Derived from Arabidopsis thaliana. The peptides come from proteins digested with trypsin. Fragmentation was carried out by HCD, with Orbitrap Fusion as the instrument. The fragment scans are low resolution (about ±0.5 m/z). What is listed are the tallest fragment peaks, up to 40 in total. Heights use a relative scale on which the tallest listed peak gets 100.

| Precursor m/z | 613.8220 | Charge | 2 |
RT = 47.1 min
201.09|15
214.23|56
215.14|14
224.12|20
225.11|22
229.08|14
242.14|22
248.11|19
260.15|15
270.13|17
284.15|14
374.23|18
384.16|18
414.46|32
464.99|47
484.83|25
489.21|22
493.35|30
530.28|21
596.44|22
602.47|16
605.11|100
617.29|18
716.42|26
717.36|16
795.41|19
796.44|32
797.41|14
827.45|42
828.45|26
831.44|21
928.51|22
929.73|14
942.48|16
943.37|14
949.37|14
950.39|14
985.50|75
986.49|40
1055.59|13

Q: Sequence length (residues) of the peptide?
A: Residue count: 11.

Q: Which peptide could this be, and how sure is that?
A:
1. QLGPDNLDNLK (confidence 99%)

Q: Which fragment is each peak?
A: 214.23 a2 | 224.12 b2-H2O | 225.11 b2-NH3 | 242.14 b2 | 260.15 y2 | 374.23 y3 | 464.99 y8++ | 489.21 y4 | 493.35 y9++ or b5-H2O | 602.47 y5 | 605.11 precursor-H2O++ | 716.42 y6 | 717.36 y6 13C | 831.44 y7 | 928.51 y8 | 949.37 b9-H2O | 950.39 b9-NH3 | 985.50 y9 | 986.49 y9 13C

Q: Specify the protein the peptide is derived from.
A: Nascent polypeptide-associated complex subunit beta (At1g73230, Q9CAT7), residues 103 to 113.